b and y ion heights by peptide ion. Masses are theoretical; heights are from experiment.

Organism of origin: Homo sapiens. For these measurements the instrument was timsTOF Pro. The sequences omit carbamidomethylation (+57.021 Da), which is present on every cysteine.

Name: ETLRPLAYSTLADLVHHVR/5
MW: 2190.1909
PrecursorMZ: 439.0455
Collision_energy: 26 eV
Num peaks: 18
274.187 54 y2
274.656 45 y4++
380.732 68 y6++
411.246 63 y3
438.246 52 y7++
473.764 79 y8++
500.283 26 b4
516.280 88 b9++
530.307 74 y9++
548.305 49 y4
597.336 100 b5
647.374 51 y5
710.420 23 b6
760.458 55 y6
781.457 95 b7
875.485 23 y7
944.520 38 b8
946.522 29 y8

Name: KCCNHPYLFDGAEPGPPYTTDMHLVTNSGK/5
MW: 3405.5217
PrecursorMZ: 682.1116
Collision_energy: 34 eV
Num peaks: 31
291.166 63 y3
350.636 45 b5++
405.209 32 y4
428.238 41 y8++
449.164 25 b3
480.694 67 b7++
493.758 100 y9++
506.257 44 y5
537.236 13 b8++
601.795 48 y11++
605.325 27 y6
610.771 33 b9++
652.319 30 y12++
668.284 47 b10++
696.795 50 b11++
700.265 41 b5
718.409 22 y7
732.313 36 b12++
733.851 42 y13++
782.377 39 y14++
796.835 34 b13++
797.318 10 b6
830.904 41 y15++
855.468 33 y8
859.414 43 y16++
907.941 24 y17++
960.381 4 b7
986.509 11 y9
1073.466 19 b8
1303.631 19 y12
1305.613 11 y24++

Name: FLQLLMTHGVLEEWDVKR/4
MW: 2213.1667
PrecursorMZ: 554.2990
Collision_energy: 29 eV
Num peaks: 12
261.160 66 b2
352.198 100 y5++
402.282 53 y3
517.309 58 y4
615.828 6 y10++
684.357 34 y11++
703.389 60 y5
800.401 43 y13++
832.431 48 y6
961.474 17 y7
1074.558 27 y8
1230.648 31 y10

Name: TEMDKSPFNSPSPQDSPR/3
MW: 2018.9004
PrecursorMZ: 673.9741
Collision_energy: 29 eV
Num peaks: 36
231.098 24 b2
272.172 38 y2
350.175 100 y6++
359.204 20 y3
362.138 16 b3
393.691 79 y7++
395.176 23 b7++
442.217 85 y8++
474.231 52 y4
485.733 49 y9++
525.732 33 b9++
542.755 3 y10++
569.248 43 b10++
602.289 31 y5
605.260 32 b5
617.774 36 b11++
661.290 24 b12++
664.815 28 y12++
692.292 18 b6
699.342 100 y6
708.331 25 y13++
709.816 16 b13++
772.379 29 y14++
786.374 38 y7
789.345 14 b7
829.892 28 y15++
831.359 3 b15++
883.427 56 y8
895.412 93 y16++
936.413 19 b8
959.934 23 y17++
970.459 23 y9
1050.456 17 b9
1084.502 24 y10
1137.488 24 b10
1231.570 12 y11

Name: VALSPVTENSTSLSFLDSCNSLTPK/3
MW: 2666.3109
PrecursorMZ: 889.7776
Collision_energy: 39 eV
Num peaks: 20
244.166 59 y2
284.197 44 b3
345.213 49 y3
371.229 43 b4
458.297 47 y4
511.235 100 y9++
545.329 26 y5
567.350 32 b6
659.372 46 y6
668.398 72 b7
797.440 24 b8
819.403 10 y7
835.409 50 y15++
906.435 67 y8
911.483 9 b9
998.515 56 b10
1021.462 65 y9
1100.526 28 y20++
1134.546 27 y10
1299.679 14 b13

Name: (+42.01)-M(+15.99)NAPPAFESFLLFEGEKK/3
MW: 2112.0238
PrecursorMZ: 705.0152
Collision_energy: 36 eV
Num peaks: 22
275.208 17 y2
304.096 30 b2
369.195 21 y6++
375.133 13 b3
404.250 7 y3
461.272 35 y4
472.186 13 b4
590.314 39 y5
640.276 10 b6
737.383 16 y6
737.385 12 y12++
821.430 13 y14++
850.467 39 y7
869.956 100 y15++
905.475 10 y16++
962.496 21 y17++
963.551 13 y8
1110.619 9 y9
1197.651 13 y10
1263.571 8 b11
1473.762 8 y12
1544.800 6 y13

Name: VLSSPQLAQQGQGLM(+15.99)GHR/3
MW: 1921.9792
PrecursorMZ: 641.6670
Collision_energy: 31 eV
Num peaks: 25
213.160 57 b2
300.192 54 b3
312.178 14 y2
369.199 45 y3
387.224 20 b4
436.214 26 y8++
500.243 50 y9++
516.235 41 y4
564.272 63 y10++
599.791 47 y11++
612.335 40 b6
629.319 28 y5
656.333 76 y12++
686.340 46 y6
768.889 95 y14++
812.405 48 y15++
814.399 32 y7
855.921 100 y16++
871.420 25 y8
912.463 45 y17++
924.515 59 b9
999.479 34 y9
1127.537 23 y10
1198.575 30 y11
1311.659 27 y12

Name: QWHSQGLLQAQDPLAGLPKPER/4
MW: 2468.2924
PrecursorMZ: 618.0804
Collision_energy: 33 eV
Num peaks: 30
304.162 23 y2
362.662 41 b6++
398.737 38 y7++
401.214 100 y3
419.204 40 b7++
434.256 26 y8++
452.204 28 b3
529.309 21 y4
539.236 21 b4
539.324 58 y10++
539.775 51 b9++
575.294 38 b10++
596.838 32 y11++
626.362 70 y5
660.867 36 y12++
667.295 21 b5
696.386 36 y13++
696.836 17 b12++
724.316 60 b6
739.446 28 y6
760.415 37 y14++
796.468 33 y7
816.957 46 y15++
837.400 28 b7
837.423 9 b15++
867.505 38 y8
950.484 32 b8
980.589 13 y9
1077.641 16 y10
1277.639 22 b11

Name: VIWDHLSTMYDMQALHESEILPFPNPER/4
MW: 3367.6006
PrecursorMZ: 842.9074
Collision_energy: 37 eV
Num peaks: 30
306.659 7 y5++
380.193 19 y6++
401.214 22 y3
428.719 26 y7++
485.261 16 y8++
515.257 17 y4
612.310 73 y5
651.325 5 b5
681.313 9 b11++
759.378 8 y6
764.409 11 b6
782.891 6 y13++
810.863 6 b13++
839.433 9 y14++
851.441 6 b7
856.431 100 y7
952.489 4 b8
969.515 5 y8
971.453 7 b16++
1004.501 8 y17++
1035.974 14 b17++
1079.490 5 b18++
1082.599 3 y9
1083.529 7 b9
1144.012 15 b19++
1200.554 14 b20++
1246.593 5 b10
1257.096 5 b21++
1259.591 11 y21++
1361.620 6 b11

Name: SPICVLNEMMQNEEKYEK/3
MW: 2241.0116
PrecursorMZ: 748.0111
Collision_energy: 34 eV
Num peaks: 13
439.219 46 y3
458.207 74 b4
534.254 100 y8++
557.275 88 b5
567.314 90 y4
696.356 84 y5
892.913 76 y14++
939.442 94 y7
972.929 91 y15++
983.939 48 b16++
1029.471 96 y16++
1067.500 69 y8
1572.667 63 y12

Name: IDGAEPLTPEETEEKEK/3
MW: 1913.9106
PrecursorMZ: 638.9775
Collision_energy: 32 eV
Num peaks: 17
286.140 60 b3
357.177 64 b4
486.219 45 b5
533.293 54 y4
559.764 100 y9++
583.272 56 b6
610.288 59 y10++
662.336 44 y5
696.356 67 b7
715.357 72 y12++
779.878 80 y13++
797.404 41 b8
892.426 57 y7
1021.468 31 y8
1118.521 57 y9
1152.542 33 b11
1219.569 61 y10

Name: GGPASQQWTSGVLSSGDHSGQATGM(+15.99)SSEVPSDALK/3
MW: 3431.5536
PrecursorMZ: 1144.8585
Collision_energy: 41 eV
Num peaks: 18
212.103 31 b3
370.172 36 b5
498.231 5 b6
626.289 25 b7
630.346 100 y6
729.414 24 y7
812.369 20 b8
909.420 40 y18++
913.416 9 b9
920.416 23 b19++
1032.521 18 y10
1082.477 24 y22++
1156.538 13 b12
1179.556 5 y11
1201.027 32 b25++
1269.622 36 b13
1311.103 50 y27++
1402.115 13 b29++